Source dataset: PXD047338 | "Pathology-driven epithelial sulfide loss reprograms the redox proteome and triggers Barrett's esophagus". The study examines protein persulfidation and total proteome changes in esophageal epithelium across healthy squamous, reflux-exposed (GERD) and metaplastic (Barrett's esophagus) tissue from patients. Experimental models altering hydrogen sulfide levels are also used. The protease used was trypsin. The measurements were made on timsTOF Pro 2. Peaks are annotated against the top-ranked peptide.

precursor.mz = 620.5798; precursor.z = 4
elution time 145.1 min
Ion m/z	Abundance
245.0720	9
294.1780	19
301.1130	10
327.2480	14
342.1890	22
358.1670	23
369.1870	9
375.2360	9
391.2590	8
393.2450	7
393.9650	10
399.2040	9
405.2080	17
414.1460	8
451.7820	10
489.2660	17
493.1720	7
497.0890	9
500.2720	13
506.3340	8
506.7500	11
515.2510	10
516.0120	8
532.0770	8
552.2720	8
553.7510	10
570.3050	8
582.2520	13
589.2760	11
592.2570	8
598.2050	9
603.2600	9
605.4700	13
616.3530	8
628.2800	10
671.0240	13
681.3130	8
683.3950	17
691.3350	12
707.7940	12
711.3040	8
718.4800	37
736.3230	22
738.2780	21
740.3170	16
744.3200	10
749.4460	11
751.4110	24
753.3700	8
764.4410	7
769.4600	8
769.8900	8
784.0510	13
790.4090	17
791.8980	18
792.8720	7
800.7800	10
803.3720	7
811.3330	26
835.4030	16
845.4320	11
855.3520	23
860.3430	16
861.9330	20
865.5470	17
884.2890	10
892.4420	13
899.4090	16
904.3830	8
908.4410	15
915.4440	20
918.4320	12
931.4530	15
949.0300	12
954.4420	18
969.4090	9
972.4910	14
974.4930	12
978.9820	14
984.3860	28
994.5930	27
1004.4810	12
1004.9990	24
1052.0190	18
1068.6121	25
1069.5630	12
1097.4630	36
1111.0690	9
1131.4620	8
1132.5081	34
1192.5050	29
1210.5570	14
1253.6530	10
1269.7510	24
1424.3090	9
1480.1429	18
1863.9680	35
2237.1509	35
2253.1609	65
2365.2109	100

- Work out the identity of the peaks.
  294.1780 y2 +FK
393.2450 y3 +V
506.3340 y4 +L
718.4800 y6 +LV
865.5470 y7 +F
994.5930 y8 +E
1269.7510 y10 +FK
749.4460 y12(2+) +VE
1069.5630 y18(2+)
2253.1609 y19 +D
1210.5570 b11
375.2360 y3-H2O
978.9820 b17-NH3(2+)

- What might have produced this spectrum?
  LLDEDHTGTVEFKEFLVLVFK, probability 99%

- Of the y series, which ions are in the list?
  y2, y3, y4, y6, y7, y8, y10, y12, y18 and y19.

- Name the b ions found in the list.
  b11.